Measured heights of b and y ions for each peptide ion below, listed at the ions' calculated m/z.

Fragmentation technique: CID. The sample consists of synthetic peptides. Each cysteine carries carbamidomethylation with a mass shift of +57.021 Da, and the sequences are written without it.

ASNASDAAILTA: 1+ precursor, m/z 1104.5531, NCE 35
914.4578=1.000 "b10+"
1015.5055=0.960 "b11+"
801.3737=0.630 "b9+"
688.2897=0.140 "b8+"
617.2526=0.030 "b7+"
761.4039=0.030 "y8+"
1033.5160=0.030 "y11+"
946.4840=0.020 "y10+"

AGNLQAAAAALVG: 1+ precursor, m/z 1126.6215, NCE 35
1051.5895=1.000 "b12+"
952.5211=0.430 "b11+"
839.4370=0.130 "b10+"
768.3999=0.050 "b9+"
697.3628=0.020 "b8+"

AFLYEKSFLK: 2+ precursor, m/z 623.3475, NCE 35
514.2947=1.000 "y8++"
914.4982=0.720 "y7+"
751.4349=0.370 "y6+"
1027.5823=0.340 "y8+"
494.2973=0.240 "y4+"
587.8290=0.240 "y9++"
219.1128=0.200 "b2+"
1099.5823=0.160 "b9+"
332.1969=0.150 "b3+"
457.7527=0.140 "y7++"
752.3978=0.140 "b6+"
495.2602=0.080 "b4+"
407.2653=0.050 "y3+"
986.4982=0.050 "b8+"
260.1969=0.030 "y2+"
839.4298=0.030 "b7+"

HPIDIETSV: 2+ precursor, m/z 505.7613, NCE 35
806.4043=1.000 "b7+"
893.4363=0.676 "b8+"
705.3566=0.595 "b6+"
205.1183=0.487 "y2+"
306.1660=0.297 "y3+"
447.2218=0.297 "b8++"
576.3140=0.162 "b5+"
403.7058=0.135 "b7++"
435.2086=0.108 "y4+"
288.6606=0.054 "b5++"
463.2299=0.027 "b4+"

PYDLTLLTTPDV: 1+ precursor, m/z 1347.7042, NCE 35
1018.5455=1.000 "b9+"
816.4502=0.742 "b7+"
917.4979=0.387 "b8+"
703.3661=0.290 "b6+"
489.2344=0.161 "b4+"
1230.6252=0.161 "b11+"
590.2820=0.129 "b5+"
758.4294=0.129 "y7+"
972.5612=0.065 "y9+"
859.4771=0.032 "y8+"

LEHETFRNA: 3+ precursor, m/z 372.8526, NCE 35
502.2332=1.000 "y8++"
507.2674=0.410 "y4+"
437.7119=0.330 "y7++"
514.2514=0.320 "b8++"
360.1990=0.310 "y3+"
305.6452=0.160 "b5++"
608.3151=0.110 "y5+"
380.1928=0.100 "b3+"
255.1214=0.090 "b4++"
457.2299=0.080 "b7++"
304.6612=0.070 "y5++"
243.1339=0.060 "b2+"
254.1373=0.050 "y4++"
509.2354=0.050 "b4+"
610.2831=0.050 "b5+"
737.3577=0.050 "y6+"
204.0979=0.020 "y2+"

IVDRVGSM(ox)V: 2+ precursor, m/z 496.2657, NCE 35
779.3716=1.000 "y7+"
437.7262=0.620 "b8++"
583.3562=0.300 "b5+"
640.3777=0.190 "b6+"
213.1598=0.180 "b2+"
409.1751=0.140 "y4+"
727.4097=0.130 "b7+"
874.4451=0.130 "b8+"
352.1537=0.100 "y3+"
484.2878=0.100 "b4+"
508.2436=0.070 "y5+"
664.3447=0.070 "y6+"
265.1216=0.060 "y2+"
878.4400=0.050 "y8+"
328.1867=0.040 "b3+"
439.7237=0.040 "y8++"
292.1818=0.030 "b5++"

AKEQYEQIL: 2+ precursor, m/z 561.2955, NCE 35
495.7482=1.000 "b8++"
877.4050=0.390 "b7+"
990.4891=0.290 "b8+"
620.3038=0.160 "b5+"
749.3464=0.160 "b6+"
439.2061=0.130 "b7++"
373.2445=0.110 "y3+"
922.4517=0.110 "y7+"
457.2405=0.100 "b4+"
502.2871=0.100 "y4+"
245.1860=0.090 "y2+"
665.3505=0.090 "y5+"
200.1394=0.060 "b2+"
525.7769=0.040 "y8++"
793.4091=0.030 "y6+"
229.1239=0.020 "b4++"
329.1819=0.020 "b3+"
375.1768=0.020 "b6++"

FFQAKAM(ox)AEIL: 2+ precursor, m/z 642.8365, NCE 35
577.2892=1.000 "b10++"
520.7471=0.420 "b9++"
1040.4869=0.380 "b9+"
622.3348=0.110 "b5+"
245.1860=0.090 "y2+"
840.4073=0.090 "b7+"
862.4703=0.090 "y8+"
494.2398=0.080 "b4+"
569.3022=0.080 "y10++"
990.5289=0.070 "y9+"
423.2027=0.060 "b3+"
495.7681=0.060 "y9++"
295.1441=0.050 "b2+"
791.4332=0.050 "y7+"
911.4444=0.050 "b8+"
445.2657=0.030 "y4+"
693.3719=0.030 "b6+"
1153.5710=0.030 "b10+"
663.3382=0.020 "y6+"
347.1896=0.010 "b6++"
374.2286=0.010 "y3+"
456.2258=0.010 "b8++"
592.3011=0.010 "y5+"

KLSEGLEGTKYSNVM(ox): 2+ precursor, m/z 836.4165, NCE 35
753.8936=1.000 "b14++"
757.3549=0.550 "y6+"
915.4241=0.540 "y8+"
772.3691=0.480 "y14++"
1044.4667=0.340 "y9+"
1214.5721=0.210 "y11+"
628.3665=0.200 "b6+"
672.3110=0.200 "y12++"
1043.5731=0.190 "b10+"
629.2599=0.180 "y5+"
704.3594=0.160 "b13++"
814.4305=0.160 "b8+"
1430.6467=0.110 "y13+"
458.2609=0.100 "b4+"
1206.6365=0.100 "b11+"
1407.7114=0.080 "b13+"
1293.6685=0.070 "b12+"
265.1216=0.060 "y2+"
466.1966=0.060 "y4+"
1343.6147=0.060 "y12+"
858.4026=0.050 "y7+"
1157.5507=0.050 "y10+"
1506.7799=0.040 "b14+"
379.1646=0.030 "y3+"
515.2824=0.030 "b5+"
1543.7308=0.030 "y14+"
242.1863=0.020 "b2+"
329.2183=0.020 "b3+"
579.2790=0.020 "y10++"
603.8219=0.020 "b11++"
715.8270=0.020 "y13++"
429.7049=0.010 "y7++"
522.2902=0.010 "b10++"
647.3379=0.010 "b12++"

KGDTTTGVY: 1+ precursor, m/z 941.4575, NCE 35
760.3835=1.000 "b8+"
604.2937=0.120 "b6+"
661.3151=0.100 "b7+"
503.2460=0.050 "b5+"
402.1983=0.030 "b4+"
641.3141=0.030 "y6+"
301.1506=0.020 "b3+"
439.2187=0.010 "y4+"
813.3625=0.010 "y8+"

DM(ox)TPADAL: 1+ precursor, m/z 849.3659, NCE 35
486.2558=1.000 "y5+"
718.2712=0.747 "b7+"
647.2341=0.385 "b6+"
587.3035=0.277 "y6+"
532.2072=0.145 "b5+"
364.1173=0.048 "b3+"
734.3389=0.048 "y7+"
263.0696=0.024 "b2+"

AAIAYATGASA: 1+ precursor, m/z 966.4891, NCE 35
790.4094=1.000 "b9+"
877.4414=0.800 "b10+"
719.3723=0.190 "b8+"
561.3031=0.170 "b6+"
662.3508=0.150 "b7+"
640.2937=0.080 "y7+"
477.2303=0.050 "y6+"
711.3308=0.030 "y8+"
406.1932=0.020 "y5+"
490.2660=0.020 "b5+"
824.4149=0.020 "y9+"
895.4520=0.020 "y10+"